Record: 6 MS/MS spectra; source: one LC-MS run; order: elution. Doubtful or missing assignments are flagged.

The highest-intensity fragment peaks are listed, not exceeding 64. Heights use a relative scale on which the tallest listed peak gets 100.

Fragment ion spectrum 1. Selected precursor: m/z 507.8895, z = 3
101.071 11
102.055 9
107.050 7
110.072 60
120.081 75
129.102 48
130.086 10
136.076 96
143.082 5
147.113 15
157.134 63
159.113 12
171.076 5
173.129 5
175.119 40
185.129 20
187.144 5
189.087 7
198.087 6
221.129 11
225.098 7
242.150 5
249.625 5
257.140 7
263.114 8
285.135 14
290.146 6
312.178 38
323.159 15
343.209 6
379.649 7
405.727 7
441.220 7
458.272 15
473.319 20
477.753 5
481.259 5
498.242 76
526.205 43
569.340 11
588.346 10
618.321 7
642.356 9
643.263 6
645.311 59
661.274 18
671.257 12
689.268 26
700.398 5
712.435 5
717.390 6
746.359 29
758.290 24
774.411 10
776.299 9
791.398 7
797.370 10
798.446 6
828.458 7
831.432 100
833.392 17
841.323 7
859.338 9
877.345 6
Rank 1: HFD(-h2o)GSYSTFGEHR [low] or HFDGS(-h2o)YSTFGEHR [very low]
Protein match: Alpha-2-macroglobulin (A2M, Q7SIH1)
Marked peaks for the first candidate: 102.06 = Imm-E, 110.07 = Imm-H, 120.08 = Imm-F, 136.08 = Imm-Y, 171.08 = int. ST-H2O, 175.12 = y_1, 189.09 = int. ST, 249.63 = y_4²⁺, 257.14 = a_2, 285.14 = b_2, 312.18 = y_2, 323.16 = y_5²⁺, 379.65 = b_7-H2O²⁺, 441.22 = y_3, 498.24 = y_4, 526.21 = b_5, 645.31 = y_5, 661.27 = a_6, 671.26 = b_6-H2O, 689.27 = b_6, 746.36 = y_6, 758.29 = b_7-H2O, 776.30 = b_7, 833.39 = y_7, 859.34 = b_8-H2O, 877.35 = b_8

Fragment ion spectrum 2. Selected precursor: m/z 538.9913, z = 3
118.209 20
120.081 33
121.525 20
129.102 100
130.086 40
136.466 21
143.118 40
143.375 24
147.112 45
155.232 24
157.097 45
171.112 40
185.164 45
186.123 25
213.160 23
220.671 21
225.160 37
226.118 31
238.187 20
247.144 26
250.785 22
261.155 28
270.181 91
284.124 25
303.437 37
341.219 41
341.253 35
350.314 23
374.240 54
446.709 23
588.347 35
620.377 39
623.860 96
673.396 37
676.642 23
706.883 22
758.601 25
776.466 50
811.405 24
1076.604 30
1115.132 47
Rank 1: VGLVAVDK(cam)GVFVLNK [moderate] or VGLVAVD(cam)KGVFVLNK [very low]
Marked peaks for the first candidate: 120.08 = Imm-F, 129.10 = a_2, 130.09 = y_1-NH3, 143.12 = int. GL-CO, 147.11 = y_1, 157.10 = b_2, 171.11 = int. GL, 185.16 = int. LV-CO, 213.16 = int. LV, 247.14 = int. VF, 261.16 = y_2, 270.18 = b_3, 341.22 = int. GLVA, 374.24 = y_3, 588.35 = y_10²⁺, 620.38 = y_5, 623.86 = y_11²⁺, 673.40 = y_12²⁺, 776.47 = y_7, 1076.60 = y_9

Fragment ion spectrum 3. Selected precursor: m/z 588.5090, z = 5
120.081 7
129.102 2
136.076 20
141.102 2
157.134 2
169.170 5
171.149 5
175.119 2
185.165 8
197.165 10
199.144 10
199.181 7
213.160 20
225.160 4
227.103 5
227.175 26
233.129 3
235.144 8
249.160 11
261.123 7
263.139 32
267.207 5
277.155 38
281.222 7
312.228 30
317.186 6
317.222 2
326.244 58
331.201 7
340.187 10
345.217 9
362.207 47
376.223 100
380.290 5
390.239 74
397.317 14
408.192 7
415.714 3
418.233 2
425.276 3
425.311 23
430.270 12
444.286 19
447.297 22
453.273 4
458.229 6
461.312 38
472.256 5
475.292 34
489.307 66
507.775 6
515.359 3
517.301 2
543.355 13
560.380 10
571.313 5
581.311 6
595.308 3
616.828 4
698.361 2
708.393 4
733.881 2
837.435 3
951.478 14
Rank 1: EGSQGSHVYTKALLAYAFALAGNQERR as its M+1 isotope [high]
Molecular formula: C129H201N39O40 | Theoretical neutral mass: 2936.4893 Da | Protein match: Alpha-2-macroglobulin (A2M, Q7SIH1)
Marked peaks: 120.08 = Imm-F, 136.08 = Imm-Y, 175.12 = y_1, 415.71 = y_7²⁺, 472.26 = y_8²⁺, 507.78 = y_9²⁺, 581.31 = y_10²⁺, 616.83 = y_11²⁺, 698.36 = y_12²⁺, 733.88 = y_13²⁺

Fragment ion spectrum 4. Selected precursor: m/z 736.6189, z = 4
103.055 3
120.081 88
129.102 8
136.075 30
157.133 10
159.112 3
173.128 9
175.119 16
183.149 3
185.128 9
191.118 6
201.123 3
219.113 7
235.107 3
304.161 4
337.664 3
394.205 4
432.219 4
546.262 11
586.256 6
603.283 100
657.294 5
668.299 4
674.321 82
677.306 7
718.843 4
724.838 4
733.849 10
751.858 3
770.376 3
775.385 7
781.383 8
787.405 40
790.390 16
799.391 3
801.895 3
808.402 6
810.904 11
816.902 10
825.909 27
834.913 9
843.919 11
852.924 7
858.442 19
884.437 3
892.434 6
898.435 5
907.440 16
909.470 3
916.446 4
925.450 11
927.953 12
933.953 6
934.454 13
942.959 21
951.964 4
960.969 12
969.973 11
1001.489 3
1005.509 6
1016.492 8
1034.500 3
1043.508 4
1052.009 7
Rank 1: unassigned

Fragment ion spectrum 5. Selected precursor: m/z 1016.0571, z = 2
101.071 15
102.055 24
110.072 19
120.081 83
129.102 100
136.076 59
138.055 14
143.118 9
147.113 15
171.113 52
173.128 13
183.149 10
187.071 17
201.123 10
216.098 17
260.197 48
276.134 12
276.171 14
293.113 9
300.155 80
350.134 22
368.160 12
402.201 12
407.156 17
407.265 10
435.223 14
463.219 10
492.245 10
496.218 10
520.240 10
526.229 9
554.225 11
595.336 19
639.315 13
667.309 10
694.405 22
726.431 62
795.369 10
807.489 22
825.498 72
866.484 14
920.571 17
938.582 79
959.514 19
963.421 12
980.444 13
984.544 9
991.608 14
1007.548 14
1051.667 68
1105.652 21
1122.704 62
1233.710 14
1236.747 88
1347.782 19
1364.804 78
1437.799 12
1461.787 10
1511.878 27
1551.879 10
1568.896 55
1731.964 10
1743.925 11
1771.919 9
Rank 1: LGEYGFQNALIVRYTRK as its M+3 isotope [very high]
Molecular formula: C93H146N26O25 | Theoretical neutral mass: 2027.0952 Da | Protein match: Albumin (ALB, P02769)
Marked peaks: 101.07 = Imm-Q, 102.06 = Imm-E, 120.08 = Imm-F, 129.10 = y_1-H2O, 136.08 = Imm-Y, 143.12 = a_2, 147.11 = y_1, 171.11 = b_2, 300.16 = b_3, 350.13 = int. GEY, 368.16 = int. YGF, 407.16 = int. GEYG, 435.22 = a_4, 463.22 = b_4, 492.25 = a_5, 496.22 = int. YGFQ, 520.24 = b_5, 639.32 = a_6, 667.31 = b_6, 795.37 = b_7, 963.42 = b_9-NH3, 980.44 = b_9, 1461.79 = b_13

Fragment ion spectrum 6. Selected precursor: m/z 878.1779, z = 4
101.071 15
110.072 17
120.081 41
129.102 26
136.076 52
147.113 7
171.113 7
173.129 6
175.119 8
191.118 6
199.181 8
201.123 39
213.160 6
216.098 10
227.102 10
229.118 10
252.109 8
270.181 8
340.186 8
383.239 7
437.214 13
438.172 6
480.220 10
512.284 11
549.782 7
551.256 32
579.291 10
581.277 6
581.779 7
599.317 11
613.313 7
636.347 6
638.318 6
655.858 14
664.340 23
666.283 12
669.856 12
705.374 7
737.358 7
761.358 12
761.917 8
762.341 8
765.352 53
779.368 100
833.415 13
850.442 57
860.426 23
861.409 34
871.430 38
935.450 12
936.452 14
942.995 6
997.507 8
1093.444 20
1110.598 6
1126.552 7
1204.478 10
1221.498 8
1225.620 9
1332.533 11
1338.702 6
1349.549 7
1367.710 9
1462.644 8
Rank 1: DLGEEHFKGLVLIAFSQYLQQC(cys)PFDEHVK [high]
Molecular formula: C159H237N39O47S2 | Theoretical neutral mass: 3508.6795 Da | Protein match: Albumin (ALB, P02769)
Marked peaks: 101.07 = Imm-Q, 110.07 = Imm-H, 120.08 = Imm-F, 129.10 = y_1-H2O, 136.08 = Imm-Y, 147.11 = y_1, 201.12 = a_2, 229.12 = b_2, 270.18 = int. GLV, 383.24 = y_3, 512.28 = y_4, 613.31 = b_11²⁺, 666.28 = y_10-H2O²⁺, 669.86 = b_12²⁺, 761.92 = b_14²⁺, 871.43 = y_7, 943.00 = b_17²⁺, 1093.44 = y_8, 1126.55 = b_10, 1204.48 = y_9-NH3, 1221.50 = y_9, 1225.62 = b_11, 1332.53 = y_10-NH3, 1338.70 = b_12, 1349.55 = y_10, 1462.64 = y_11

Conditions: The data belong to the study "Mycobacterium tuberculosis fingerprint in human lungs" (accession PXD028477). Organisms in this study: Homo sapiens and Mycobacterium tuberculosis H37Rv. EBC lyophilised; 35 µg protein in 5% SDS, TCEP/chloroacetamide, S-Trap trypsin digestion; nanoLC C18 50 cm, 60 min gradient, Q Exactive HF-X DDA top12 HCD; Mascot search against human and M. tuberculosis H37Rv. Sample conditions: material: exhaled breath condensate; extract: total protein, trypsin digest. Cleaved with trypsin. Tandem mass spectra were obtained on Q Exactive HF-X.